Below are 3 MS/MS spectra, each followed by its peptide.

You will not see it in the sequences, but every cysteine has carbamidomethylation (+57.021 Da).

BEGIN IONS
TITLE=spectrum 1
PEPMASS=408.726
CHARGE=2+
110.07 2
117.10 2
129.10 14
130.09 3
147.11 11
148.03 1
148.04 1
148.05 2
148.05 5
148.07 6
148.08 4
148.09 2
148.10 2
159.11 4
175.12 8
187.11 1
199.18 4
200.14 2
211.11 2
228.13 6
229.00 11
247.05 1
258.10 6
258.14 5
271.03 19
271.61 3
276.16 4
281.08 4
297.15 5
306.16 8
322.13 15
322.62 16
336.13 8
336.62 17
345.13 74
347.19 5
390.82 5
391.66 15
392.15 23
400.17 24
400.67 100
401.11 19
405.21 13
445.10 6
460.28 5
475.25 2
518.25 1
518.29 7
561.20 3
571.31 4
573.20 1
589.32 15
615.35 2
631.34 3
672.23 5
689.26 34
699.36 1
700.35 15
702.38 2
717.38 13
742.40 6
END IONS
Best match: VQELAEK
Match probability: 85%
Other possibilities: VQEIAEK (prob. 5%)
Peak identities, assuming the first: y_6-NH3+ = 700.35, y_5+ = 589.32, y_1-H2O+ = 129.10, y_6+ = 717.38, y_1+ = 147.11, b_2+ = 228.13, y_4+ = 460.28, y_3+ = 347.19, y_2-H2O+ = 258.14, y_5-H2O+ = 571.31, y_2+ = 276.16, y_1-NH3+ = 130.09, a_2+ = 200.14, b_2-NH3+ = 211.11, y_6-H2O+ = 699.36

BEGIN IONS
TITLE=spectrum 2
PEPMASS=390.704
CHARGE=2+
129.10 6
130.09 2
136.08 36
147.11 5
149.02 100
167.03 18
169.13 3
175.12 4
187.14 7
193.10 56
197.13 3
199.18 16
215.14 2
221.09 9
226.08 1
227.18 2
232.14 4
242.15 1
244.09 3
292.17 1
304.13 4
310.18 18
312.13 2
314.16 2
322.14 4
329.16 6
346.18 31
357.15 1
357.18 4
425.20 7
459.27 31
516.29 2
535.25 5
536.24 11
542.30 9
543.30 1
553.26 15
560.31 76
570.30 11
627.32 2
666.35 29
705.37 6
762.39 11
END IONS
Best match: GYTLNGR
Match probability: 85%
Peak identities: y_5+ = 560.31, a_2+ = 193.10, imm(Y) = 136.08, y_4+ = 459.27, y_3+ = 346.18, b_2+ = 221.09, y_5-H2O+ = 542.30, internal-TL-CO = 187.14, y_6-H2O+ = 705.37, y_3-NH3+ = 329.16, y_1+ = 175.12, y_2+ = 232.14, b_3-H2O+ = 304.13, b_3+ = 322.14, internal-TL-H2O = 197.13, internal-TL = 215.14

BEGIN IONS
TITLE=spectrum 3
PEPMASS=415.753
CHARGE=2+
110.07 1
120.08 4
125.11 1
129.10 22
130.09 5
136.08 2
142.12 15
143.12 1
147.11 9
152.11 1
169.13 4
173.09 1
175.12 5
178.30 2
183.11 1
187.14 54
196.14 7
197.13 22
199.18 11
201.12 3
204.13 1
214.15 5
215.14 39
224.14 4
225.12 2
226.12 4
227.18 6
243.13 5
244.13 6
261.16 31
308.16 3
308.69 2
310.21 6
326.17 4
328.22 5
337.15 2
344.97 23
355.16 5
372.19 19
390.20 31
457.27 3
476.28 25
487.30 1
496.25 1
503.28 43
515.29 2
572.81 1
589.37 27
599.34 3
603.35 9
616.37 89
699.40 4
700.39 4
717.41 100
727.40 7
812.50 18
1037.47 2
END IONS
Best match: ITLIENK
Match probability: 95%
Peak identities: y_6+ = 717.41, y_5+ = 616.37, a_2+ = 187.14, y_4+ = 503.28, b_2+ = 215.14, y_2+ = 261.16, y_3+ = 390.20, b_2-H2O+ = 197.13, y_1-H2O+ = 129.10, y_3-H2O+ = 372.19, internal-LI-CO = 199.18, y_1+ = 147.11, y_2-NH3+ = 244.13, b_3-H2O+ = 310.21, internal-LI = 227.18, y_1-NH3+ = 130.09, internal-IE = 243.13, b_3+ = 328.22, y_6-NH3+ = 700.39, y_6-H2O+ = 699.40, internal-TLIE = 457.27, y_5-NH3+ = 599.34, y_5++ = 308.69, internal-IE-H2O = 225.12

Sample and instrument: Proteolysis was carried out with trypsin. Which instrument? Orbitrap Fusion Lumos. Fragments with a clear isotope pattern were recalculated as singly charged ions.